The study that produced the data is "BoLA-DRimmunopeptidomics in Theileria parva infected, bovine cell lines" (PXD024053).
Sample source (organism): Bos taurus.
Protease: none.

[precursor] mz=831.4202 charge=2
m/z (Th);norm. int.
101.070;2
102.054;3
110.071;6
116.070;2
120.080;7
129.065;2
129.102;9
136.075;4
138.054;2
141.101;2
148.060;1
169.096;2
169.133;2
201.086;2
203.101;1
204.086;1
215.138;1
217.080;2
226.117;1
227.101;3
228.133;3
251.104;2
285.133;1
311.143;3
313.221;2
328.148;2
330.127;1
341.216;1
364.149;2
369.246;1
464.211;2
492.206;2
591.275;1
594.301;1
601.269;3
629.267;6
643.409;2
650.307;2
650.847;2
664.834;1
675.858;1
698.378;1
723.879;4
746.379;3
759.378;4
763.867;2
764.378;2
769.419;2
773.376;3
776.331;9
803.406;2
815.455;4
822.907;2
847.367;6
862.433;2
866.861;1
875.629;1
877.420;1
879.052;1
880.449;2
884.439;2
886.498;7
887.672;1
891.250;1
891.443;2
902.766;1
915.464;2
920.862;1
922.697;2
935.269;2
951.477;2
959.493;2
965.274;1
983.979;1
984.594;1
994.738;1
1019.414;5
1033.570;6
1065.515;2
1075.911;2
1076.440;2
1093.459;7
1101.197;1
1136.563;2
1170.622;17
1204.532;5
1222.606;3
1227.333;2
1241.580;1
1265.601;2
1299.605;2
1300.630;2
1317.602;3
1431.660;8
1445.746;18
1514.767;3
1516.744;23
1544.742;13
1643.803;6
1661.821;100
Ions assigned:
1661.82  precursor
1516.74  a16
1445.75  y15
1170.62  y12
1544.74  b16
776.33  b7
1431.66  b15
886.50  y10
120.08  imm. F
847.37  b8
629.27  b6
110.07  imm. H
1033.57  y11
1019.41  b10
1204.53  b12
815.46  y9
601.27  a6
1317.60  b13
228.13  internal LGG
492.21  b5
464.21  a5
217.08  b2
643.41  y7
1299.61  b13-H2O
650.31  b13-H2O++
822.91  precursor-NH3++
1076.44  b11
763.87  b16-H2O++
341.22  internal LGGI
Matches:
#1 TDAGFHFAGDGKLGGIV	0.99
Precursor mass error: +3.0 ppm | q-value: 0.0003 | From protein: Integrin beta-1 (ITGB1, P53712) | Stretches of unproven order: T1-D2, A3-F5, G9-D10